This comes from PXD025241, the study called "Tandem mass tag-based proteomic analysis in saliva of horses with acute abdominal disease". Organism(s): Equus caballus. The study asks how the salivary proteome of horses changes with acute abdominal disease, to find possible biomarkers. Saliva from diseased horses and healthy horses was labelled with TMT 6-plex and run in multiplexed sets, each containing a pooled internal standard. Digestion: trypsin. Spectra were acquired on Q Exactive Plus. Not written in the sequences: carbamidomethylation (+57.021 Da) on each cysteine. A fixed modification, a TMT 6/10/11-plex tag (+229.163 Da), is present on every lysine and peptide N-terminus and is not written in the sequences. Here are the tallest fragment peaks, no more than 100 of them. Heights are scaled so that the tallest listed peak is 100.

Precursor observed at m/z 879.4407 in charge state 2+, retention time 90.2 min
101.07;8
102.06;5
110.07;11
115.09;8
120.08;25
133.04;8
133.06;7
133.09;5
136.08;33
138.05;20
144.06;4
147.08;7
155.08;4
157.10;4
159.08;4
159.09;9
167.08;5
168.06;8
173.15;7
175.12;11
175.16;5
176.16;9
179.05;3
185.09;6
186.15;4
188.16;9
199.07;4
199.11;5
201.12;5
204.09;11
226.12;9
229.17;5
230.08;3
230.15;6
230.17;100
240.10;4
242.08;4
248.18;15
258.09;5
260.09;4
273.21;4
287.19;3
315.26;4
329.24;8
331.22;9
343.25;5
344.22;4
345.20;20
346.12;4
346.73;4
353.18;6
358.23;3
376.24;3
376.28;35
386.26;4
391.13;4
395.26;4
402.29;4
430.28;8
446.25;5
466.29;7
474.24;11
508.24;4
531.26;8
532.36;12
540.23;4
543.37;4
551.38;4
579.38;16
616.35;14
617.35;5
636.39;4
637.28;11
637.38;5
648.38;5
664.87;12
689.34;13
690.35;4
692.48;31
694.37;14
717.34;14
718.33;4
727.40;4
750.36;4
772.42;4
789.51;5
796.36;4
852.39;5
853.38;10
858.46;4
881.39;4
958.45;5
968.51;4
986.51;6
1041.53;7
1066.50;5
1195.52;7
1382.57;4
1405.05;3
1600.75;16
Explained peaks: imm. E = 102.06, imm. C(cam) = 133.04, imm. Y = 136.08, imm. W = 159.09, cleaved tag = 230.17, b1 = 345.20, y1 = 376.28, a2 = 446.25, b2 = 474.24, b3 = 531.26, y3 = 532.36, b4 = 717.34, y6 = 1041.53, b6 = 1066.50
Best match: DEGWYWCGVK
Certainty: 99%
Modified residues: only the fixed ones; Elemental formula: C76[13C]8H118N16[15N]2O21S; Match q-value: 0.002; Protein: Polymeric immunoglobulin receptor (PIGR, A0A9L0T780); Residues: 640-649; Cleavage: one end was not made by the enzyme; Stretches of unproven order: Y5-W6, G8-V9